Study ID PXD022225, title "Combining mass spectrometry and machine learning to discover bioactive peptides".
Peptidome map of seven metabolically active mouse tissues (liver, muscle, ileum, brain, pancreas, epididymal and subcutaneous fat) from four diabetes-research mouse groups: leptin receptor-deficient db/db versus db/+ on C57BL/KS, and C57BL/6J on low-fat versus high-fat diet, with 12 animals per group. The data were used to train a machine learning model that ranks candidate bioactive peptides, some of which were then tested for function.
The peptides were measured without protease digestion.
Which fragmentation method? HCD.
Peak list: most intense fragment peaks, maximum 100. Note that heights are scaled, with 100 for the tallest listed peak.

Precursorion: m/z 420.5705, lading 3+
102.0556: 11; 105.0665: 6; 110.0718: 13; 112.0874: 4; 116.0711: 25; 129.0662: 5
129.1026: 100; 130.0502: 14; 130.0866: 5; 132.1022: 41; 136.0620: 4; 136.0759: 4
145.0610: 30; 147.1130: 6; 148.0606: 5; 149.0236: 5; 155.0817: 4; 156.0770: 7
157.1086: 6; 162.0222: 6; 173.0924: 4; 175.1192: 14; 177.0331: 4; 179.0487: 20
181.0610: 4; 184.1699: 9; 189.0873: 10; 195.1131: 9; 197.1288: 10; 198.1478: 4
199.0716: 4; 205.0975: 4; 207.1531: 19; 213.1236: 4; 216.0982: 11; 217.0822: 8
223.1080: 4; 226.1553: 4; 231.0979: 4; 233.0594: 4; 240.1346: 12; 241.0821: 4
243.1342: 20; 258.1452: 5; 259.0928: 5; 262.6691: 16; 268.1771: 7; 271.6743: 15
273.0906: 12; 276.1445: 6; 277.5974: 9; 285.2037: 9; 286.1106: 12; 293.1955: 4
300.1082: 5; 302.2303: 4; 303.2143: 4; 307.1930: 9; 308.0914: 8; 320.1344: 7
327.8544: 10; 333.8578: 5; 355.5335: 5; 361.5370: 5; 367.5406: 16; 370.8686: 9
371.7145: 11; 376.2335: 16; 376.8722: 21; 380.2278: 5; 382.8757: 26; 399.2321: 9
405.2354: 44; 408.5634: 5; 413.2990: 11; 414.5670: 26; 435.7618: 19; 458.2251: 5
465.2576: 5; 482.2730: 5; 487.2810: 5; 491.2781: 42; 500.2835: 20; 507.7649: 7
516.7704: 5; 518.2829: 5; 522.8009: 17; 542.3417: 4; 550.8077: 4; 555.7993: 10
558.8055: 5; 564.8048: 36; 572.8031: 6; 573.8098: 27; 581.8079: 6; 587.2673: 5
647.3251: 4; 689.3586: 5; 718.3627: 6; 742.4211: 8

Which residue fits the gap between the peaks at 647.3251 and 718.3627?
The observed gap, 71.0376, agrees with the residue mass of alanine (A), 71.0371.

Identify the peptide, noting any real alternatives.
RKKEAEKEEL
Match confidence: 99%

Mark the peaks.
132.10 -> y1, 518.28 -> y4, 647.33 -> y5, 718.36 -> y6, 285.20 -> b2, 413.30 -> b3, 207.15 -> b3^2+, 542.34 -> b4, 271.67 -> b4^2+, 307.19 -> b5^2+, 742.42 -> b6, 371.71 -> b6^2+, 435.76 -> b7^2+, 500.28 -> b8^2+, 564.80 -> b9^2+, 243.13 -> y2-H2O, 268.18 -> b2-NH3, 198.15 -> b3-H2O^2+, 262.67 -> b4-H2O^2+, 491.28 -> b8-H2O^2+, 555.80 -> b9-H2O^2+, 414.57 -> precursor-H2O^3+, 458.23 -> internal KEAE, 102.06 -> E immonium, 112.09 -> R-NH3 immonium

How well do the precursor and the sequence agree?
The calculated m/z is 420.5700, so the error is +1.2 ppm.

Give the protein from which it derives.
Endoplasmic reticulum resident protein 29 (Erp29, P57759), residues 253 to 262.